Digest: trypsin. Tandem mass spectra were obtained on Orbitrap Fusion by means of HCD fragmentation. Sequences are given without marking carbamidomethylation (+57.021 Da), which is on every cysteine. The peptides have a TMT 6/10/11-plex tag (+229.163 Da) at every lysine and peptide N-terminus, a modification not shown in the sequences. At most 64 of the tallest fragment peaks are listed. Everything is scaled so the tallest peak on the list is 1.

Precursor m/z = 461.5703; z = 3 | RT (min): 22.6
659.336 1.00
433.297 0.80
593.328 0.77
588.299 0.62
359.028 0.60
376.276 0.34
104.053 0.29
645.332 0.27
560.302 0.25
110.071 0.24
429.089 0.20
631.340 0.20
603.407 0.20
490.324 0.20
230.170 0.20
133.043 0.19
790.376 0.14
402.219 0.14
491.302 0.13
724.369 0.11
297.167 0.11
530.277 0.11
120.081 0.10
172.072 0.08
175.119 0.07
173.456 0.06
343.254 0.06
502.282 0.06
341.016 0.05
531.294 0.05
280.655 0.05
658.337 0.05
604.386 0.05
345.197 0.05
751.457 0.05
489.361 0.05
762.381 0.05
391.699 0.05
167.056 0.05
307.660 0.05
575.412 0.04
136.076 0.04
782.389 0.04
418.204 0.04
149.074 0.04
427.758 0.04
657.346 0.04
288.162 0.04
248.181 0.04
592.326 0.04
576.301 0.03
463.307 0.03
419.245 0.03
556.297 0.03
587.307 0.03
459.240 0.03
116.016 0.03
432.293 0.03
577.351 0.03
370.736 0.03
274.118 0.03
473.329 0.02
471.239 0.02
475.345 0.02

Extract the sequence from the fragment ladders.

Charge 3+ and m/z 461.5703 put the neutral mass of the precursor at 1381.689 Da.

Beginning at water plus a proton (19.018), read the y ions from the C-terminus:
y1 376.276: +357.258 = K(+229.16)
y2 433.297: +57.021 = G
y3 593.328: +160.031 = C(+57.02)
y4 724.369: +131.041 = M
Taking the last y ion from MH+ leaves 658.33 = a gap that this step does not resolve

b ladder (N-terminus first), start = proton (1.007):
b1 345.197: +344.190 = a gap consistent with D, after taking off the terminal +229.16
b2 402.219: +57.022 = G
b3 588.299: +186.080 = W
b4 659.336: +71.037 = A
b5 790.376: +131.040 = M
MH+ less water exceeds the last b ion by 574.31, corresponding to a gap that this step does not resolve

Putting the steps together: <gap 344.190>GWAMCGK. This is not a full sequence.

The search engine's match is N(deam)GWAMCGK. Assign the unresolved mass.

(tmt)-N(deam) weighs 344.190, for the gap of 344.190.
Whole peptide: calculated 1381.689 Da, measured 1381.689.

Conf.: confident
Explained peaks: 104.05: imm M | 133.04: imm C(cam) | 230.17: whole tag | 297.17: y3++ | 345.20: b1 | 376.28: y1 | 402.22: b2 | 433.30: y2 | 560.30: a3 | 576.30: y3-NH3 | 588.30: b3 | 593.33: y3 | 631.34: a4 | 659.34: b4 | 724.37: y4 | 762.38: a5 | 790.38: b5